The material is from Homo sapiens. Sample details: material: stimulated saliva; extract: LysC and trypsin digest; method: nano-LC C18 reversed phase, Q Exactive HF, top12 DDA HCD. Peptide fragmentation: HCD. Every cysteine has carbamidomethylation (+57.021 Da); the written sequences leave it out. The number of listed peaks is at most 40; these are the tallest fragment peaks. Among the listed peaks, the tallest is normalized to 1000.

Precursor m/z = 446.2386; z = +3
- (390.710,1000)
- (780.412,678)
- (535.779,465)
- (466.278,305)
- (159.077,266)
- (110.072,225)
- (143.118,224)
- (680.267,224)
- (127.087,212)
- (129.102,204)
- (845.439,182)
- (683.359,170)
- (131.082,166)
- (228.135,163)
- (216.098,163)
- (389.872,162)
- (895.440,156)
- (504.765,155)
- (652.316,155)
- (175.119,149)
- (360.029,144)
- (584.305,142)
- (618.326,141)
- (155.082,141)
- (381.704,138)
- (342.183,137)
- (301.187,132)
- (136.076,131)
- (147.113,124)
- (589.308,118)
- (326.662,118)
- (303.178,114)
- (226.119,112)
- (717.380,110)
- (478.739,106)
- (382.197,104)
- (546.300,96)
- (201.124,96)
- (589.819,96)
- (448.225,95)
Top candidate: TGGIIDPHRNEK (99%)
Formula: C56H93N19O19 | Bond coverage: 9 of 11 | Protein match: Desmoplakin (DSP, P15924) | Protein positions: 2055-2066 | Taxon: Homo sapiens | Precursor neutral mass: 1335.694 Da
Fragment assignments:
- (390.710,1000) [y6 2+]
- (780.412,678) [y6]
- (535.779,465) [unassigned]
- (466.278,305) [unassigned]
- (159.077,266) [b2]
- (110.072,225) [imm(H)]
- (143.118,224) [unassigned]
- (680.267,224) [unassigned]
- (127.087,212) [unassigned]
- (129.102,204) [y1-H2O]
- (845.439,182) [unassigned]
- (683.359,170) [y5]
- (131.082,166) [a2]
- (228.135,163) [internal GGI]
- (216.098,163) [b3]
- (389.872,162) [unassigned]
- (895.440,156) [y7]
- (504.765,155) [y8 2+]
- (652.316,155) [unassigned]
- (175.119,149) [unassigned]
- (360.029,144) [unassigned]
- (584.305,142) [unassigned]
- (618.326,141) [y11 2+]
- (155.082,141) [unassigned]
- (381.704,138) [y6-H2O 2+]
- (342.183,137) [y5 2+]
- (301.187,132) [unassigned]
- (136.076,131) [unassigned]
- (147.113,124) [y1]
- (589.308,118) [unassigned]
- (326.662,118) [unassigned]
- (303.178,114) [unassigned]
- (226.119,112) [unassigned]
- (717.380,110) [unassigned]
- (478.739,106) [unassigned]
- (382.197,104) [y6-NH3 2+]
- (546.300,96) [y4]
- (201.124,96) [unassigned]
- (589.819,96) [y10 2+]
- (448.225,95) [y7 2+]